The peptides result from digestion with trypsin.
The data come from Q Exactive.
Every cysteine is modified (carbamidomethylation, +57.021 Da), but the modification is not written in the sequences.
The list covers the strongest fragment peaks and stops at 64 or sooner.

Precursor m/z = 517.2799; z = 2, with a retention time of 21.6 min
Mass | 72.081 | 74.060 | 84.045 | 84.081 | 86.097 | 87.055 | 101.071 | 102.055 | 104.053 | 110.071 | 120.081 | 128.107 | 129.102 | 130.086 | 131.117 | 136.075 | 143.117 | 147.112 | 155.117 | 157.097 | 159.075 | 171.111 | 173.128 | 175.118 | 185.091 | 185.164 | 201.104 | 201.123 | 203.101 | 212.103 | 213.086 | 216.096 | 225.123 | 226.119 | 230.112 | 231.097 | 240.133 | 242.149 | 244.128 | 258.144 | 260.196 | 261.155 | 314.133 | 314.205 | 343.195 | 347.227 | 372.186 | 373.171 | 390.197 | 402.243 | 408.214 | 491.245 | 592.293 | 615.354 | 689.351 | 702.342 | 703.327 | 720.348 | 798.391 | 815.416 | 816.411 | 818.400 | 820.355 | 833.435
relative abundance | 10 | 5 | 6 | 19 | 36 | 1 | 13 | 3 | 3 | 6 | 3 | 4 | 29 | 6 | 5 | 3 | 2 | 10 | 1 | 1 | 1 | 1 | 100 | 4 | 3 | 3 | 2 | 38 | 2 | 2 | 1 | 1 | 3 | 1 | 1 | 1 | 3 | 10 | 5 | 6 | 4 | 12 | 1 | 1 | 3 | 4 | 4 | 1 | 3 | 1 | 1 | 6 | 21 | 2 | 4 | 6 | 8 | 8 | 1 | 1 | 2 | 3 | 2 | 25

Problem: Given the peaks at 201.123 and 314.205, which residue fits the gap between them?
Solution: The gap comes to 113.082. The residue that fits is leucine or isoleucine (L/I), residue mass 113.084.

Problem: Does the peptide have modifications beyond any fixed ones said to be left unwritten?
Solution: No modifications to list.

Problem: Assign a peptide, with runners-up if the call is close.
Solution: TVLQTTENK (99%)

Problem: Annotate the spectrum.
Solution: V immonium 72.081, a1+ 74.060, E-H2O immonium 84.045, K-NH3 immonium 84.081, L/I immonium 86.097, N immonium 87.055, Q immonium 101.071, E immonium 102.055, y1-H2O+ 129.102, y1-NH3+ 130.086, y1+ 147.112, a2+ 173.128, int TT-H2O 185.091, b2+ 201.123, int TT 203.101, int QT-H2O 212.103, int TE-H2O 213.086, int QT 230.112, int TE 231.097, int LQ 242.149, y2-NH3+ 244.128, y2+ 261.155, b3+ 314.205, int LQT 343.195, y3-H2O+ 372.186, y3-NH3+ 373.171, y3+ 390.197, y7-H2O++ 408.214, y4+ 491.245, y5+ 592.293, y6-H2O+ 702.342, y6-NH3+ 703.327, y6+ 720.348, y7-H2O+ 815.416, y7-NH3+ 816.411, y7+ 833.435

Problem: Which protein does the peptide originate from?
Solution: RRBP1 (MEDL_53555, A0A8S3U668), residues 844 to 852.

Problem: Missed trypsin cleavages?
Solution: None were missed.

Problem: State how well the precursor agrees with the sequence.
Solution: The m/z should be 517.2798 in theory, so the error is +0.1 ppm.